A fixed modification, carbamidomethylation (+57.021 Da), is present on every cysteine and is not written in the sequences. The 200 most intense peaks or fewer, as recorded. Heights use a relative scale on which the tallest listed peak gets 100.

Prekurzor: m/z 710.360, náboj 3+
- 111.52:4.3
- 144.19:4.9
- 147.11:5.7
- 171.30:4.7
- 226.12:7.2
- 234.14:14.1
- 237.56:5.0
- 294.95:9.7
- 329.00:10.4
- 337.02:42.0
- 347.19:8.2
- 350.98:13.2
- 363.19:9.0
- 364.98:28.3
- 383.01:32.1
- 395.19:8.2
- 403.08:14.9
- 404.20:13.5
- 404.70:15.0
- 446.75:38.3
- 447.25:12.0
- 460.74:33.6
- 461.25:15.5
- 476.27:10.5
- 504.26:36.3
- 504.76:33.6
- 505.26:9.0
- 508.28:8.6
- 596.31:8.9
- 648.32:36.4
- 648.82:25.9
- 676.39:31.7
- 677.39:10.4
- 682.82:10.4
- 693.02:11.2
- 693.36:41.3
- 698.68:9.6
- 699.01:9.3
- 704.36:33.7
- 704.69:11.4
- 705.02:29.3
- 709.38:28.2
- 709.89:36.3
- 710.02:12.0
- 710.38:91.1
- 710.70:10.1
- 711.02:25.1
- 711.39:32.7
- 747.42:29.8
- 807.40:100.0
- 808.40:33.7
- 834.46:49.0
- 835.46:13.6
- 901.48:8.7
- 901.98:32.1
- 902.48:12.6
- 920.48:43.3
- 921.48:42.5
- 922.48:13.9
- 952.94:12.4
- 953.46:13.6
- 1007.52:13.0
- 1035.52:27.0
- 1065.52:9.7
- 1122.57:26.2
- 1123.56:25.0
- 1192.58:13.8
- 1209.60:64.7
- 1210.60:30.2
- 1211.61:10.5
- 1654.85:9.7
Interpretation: PPAEIGQNISSNSSASILESK (confidence 0.99)
Theoretical neutral mass: 2128.0648 Da | Matched intensity: 44% | Measured neutral mass: 2128.058 Da
Fragment annotation: y1 147.11, y2 234.14, y3 363.19, y4 476.27, y6 676.39, y7 747.42, y8 834.46, y10 1035.52, y11 1122.57, y12 1209.60, b4 395.19, b5 508.28, b7 693.36, b8 807.40, b9 920.48, b10 1007.52, y12-NH3 1192.58, precursor-H2O^3+ 704.36, y6 13C 677.39, precursor-H2O^3+ 13C 704.69, b8 13C 808.40, y8 13C 835.46, b9 13C 921.48, b9 13C2 922.48, y12 13C 1210.60, y12 13C2 1211.61

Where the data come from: The sample analysed here came from Homo sapiens. Fragmentation type: HCD.